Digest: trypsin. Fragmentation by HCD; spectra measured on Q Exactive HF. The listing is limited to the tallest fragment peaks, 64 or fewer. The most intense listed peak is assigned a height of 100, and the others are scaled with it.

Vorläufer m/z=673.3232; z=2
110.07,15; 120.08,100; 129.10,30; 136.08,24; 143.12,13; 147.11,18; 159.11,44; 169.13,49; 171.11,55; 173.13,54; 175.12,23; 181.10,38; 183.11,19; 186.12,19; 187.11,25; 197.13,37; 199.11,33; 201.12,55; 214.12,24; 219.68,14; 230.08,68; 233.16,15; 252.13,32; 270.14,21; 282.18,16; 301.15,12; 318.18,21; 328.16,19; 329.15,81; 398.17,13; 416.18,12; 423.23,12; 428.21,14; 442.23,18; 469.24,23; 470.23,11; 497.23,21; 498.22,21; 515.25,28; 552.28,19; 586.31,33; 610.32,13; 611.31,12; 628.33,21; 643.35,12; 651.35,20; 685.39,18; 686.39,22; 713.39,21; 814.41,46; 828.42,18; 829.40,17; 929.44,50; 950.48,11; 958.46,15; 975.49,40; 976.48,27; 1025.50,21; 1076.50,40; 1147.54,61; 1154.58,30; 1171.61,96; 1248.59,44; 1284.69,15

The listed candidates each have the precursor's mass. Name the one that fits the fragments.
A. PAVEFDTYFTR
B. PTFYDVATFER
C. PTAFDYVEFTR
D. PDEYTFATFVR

Final answer: C, PTAFDYVEFTR.

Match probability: 99%
Explained peaks:
* 120.08 = imm F
* 1147.54 = y9
* 171.11 = a2
* 929.44 = y7
* 814.41 = y6
* 1248.59 = y10
* 1076.50 = y8
* 181.10 = b2-H2O
* 199.11 = b2
* 252.13 = b3-H2O
* 136.08 = imm Y
* 175.12 = y1
* 270.14 = b3
* 651.35 = y5
* 552.28 = y4
* 423.23 = y3